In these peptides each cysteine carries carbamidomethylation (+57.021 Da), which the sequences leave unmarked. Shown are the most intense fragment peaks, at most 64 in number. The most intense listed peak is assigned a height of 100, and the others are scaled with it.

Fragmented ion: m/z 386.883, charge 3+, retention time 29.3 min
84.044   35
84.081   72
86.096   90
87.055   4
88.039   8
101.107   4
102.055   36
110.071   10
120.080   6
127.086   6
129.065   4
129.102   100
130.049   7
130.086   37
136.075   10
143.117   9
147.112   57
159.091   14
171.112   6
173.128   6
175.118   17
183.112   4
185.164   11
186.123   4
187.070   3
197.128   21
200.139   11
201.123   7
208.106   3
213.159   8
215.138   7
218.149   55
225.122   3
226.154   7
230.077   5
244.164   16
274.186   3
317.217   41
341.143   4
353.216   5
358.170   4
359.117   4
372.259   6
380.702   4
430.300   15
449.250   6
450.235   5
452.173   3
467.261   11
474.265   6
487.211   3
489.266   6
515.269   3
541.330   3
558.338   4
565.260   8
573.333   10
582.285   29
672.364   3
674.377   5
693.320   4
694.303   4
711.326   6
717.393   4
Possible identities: {"ELKNDEIVAK": "99%"}
Modified residues: none | Backbone bonds with an ion: 4 of 9 | From protein: Uncharacterized protein (MEDL_68488, A0A8S3VIT4) | Residues: 111-120 | Stretches of unproven order: E1-E6
Assigned peaks:
84.044   35 [Imm-E-H2O]
84.081   72 [Imm-K-NH3]
86.096   90 [Imm-L/I]
87.055   4 [Imm-N]
88.039   8 [Imm-D]
101.107   4 [Imm-K]
102.055   36 [a1]
110.071   10 [unassigned]
120.080   6 [unassigned]
127.086   6 [unassigned]
129.065   4 [unassigned]
129.102   100 [y1-H2O]
130.049   7 [unassigned]
130.086   37 [y1-NH3]
136.075   10 [unassigned]
143.117   9 [int. VA-CO]
147.112   57 [y1]
159.091   14 [unassigned]
171.112   6 [int. VA]
173.128   6 [unassigned]
175.118   17 [unassigned]
183.112   4 [unassigned]
185.164   11 [int. IV-CO]
186.123   4 [unassigned]
187.070   3 [unassigned]
197.128   21 [unassigned]
200.139   11 [y2-H2O]
201.123   7 [y2-NH3]
208.106   3 [unassigned]
213.159   8 [int. IV]
215.138   7 [a2]
218.149   55 [y2]
225.122   3 [b2-H2O]
226.154   7 [unassigned]
230.077   5 [int. ND]
244.164   16 [unassigned]
274.186   3 [unassigned]
317.217   41 [y3]
341.143   4 [unassigned]
353.216   5 [b3-H2O]
358.170   4 [int. KND]
359.117   4 [int. NDE]
372.259   6 [unassigned]
380.702   4 [unassigned]
430.300   15 [y4]
449.250   6 [unassigned]
450.235   5 [unassigned]
452.173   3 [unassigned]
467.261   11 [b4-H2O]
474.265   6 [unassigned]
487.211   3 [int. KNDE]
489.266   6 [unassigned]
515.269   3 [unassigned]
541.330   3 [y5-H2O]
558.338   4 [unassigned]
565.260   8 [unassigned]
573.333   10 [unassigned]
582.285   29 [b5-H2O]
672.364   3 [unassigned]
674.377   5 [unassigned]
693.320   4 [unassigned]
694.303   4 [unassigned]
711.326   6 [b6-H2O]
717.393   4 [unassigned]

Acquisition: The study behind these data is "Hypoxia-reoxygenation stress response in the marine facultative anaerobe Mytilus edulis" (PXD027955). Organism of origin: Mytilus edulis. Conditions of this sample: material: digestive gland mitochondria; extract: phosphoprotein enrichment; treatment: hypoxia-reoxygenation (10 min anoxia, 15 min reoxygenation). The sample was digested using trypsin. Instrument used: Q Exactive.